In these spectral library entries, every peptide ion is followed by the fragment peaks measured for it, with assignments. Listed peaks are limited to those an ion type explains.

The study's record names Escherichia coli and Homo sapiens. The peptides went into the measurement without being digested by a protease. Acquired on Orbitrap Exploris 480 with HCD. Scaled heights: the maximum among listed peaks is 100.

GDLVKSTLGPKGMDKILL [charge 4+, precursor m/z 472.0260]
132.102 | 53% <y1>
145.061 | 69% <a2>
173.056 | 87% <b2>
227.176 | 26% <y2-H2O>
245.186 | 100% <y2>
286.140 | 51% <b3>
507.803 | 24% <y9++>
533.988 | 25% <y15+++>
536.315 | 76% <y10++>
678.390 | 42% <y13-NH3++>
683.371 | 41% <b7-H2O>
686.898 | 58% <y13++>
701.381 | 35% <b7>
750.944 | 55% <y14++>
789.452 | 25% <y7>
Confidence: 99%